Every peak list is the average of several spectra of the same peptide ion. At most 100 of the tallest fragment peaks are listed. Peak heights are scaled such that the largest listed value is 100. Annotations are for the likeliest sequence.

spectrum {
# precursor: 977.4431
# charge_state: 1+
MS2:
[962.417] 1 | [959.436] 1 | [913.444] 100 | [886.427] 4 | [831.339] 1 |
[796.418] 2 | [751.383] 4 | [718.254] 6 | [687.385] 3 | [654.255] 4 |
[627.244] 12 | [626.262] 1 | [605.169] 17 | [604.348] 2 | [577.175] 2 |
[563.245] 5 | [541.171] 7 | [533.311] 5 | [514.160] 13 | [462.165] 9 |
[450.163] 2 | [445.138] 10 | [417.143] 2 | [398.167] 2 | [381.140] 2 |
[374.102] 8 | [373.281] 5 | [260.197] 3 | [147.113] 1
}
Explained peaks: [(913.444, "prec-CH4SO"), (605.169, "b(5)"), (445.138, "b(4)"), (374.102, "b(3)"), (541.171, "b(5)-CH4SO"), (718.254, "b(6)"), (373.281, "y(3)"), (533.311, "y(4)"), (654.255, "b(6)-CH4SO"), (751.383, "y(6)"), (260.197, "y(2)"), (687.385, "y(6)-CH4SO"), (604.348, "y(5)"), (577.175, "a(5)"), (381.140, "b(4)-CH4SO"), (417.143, "a(4)"), (959.436, "prec-H2O"), (831.339, "b(7)"), (147.113, "y(1)")]
Matches: {"Q[-17.0265]DM[+15.9949]AC[+57.0215]LLK": "99%"}
Modified residues: cyclisation to pyroglutamate on Q1, oxidation on M3 and carbamidomethylation on C5 | Molecular formula: C40H68N10O14S2 | Residues the ladder does not order: Q1-D2

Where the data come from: organism=Homo sapiens. Fragmentation was done with HCD.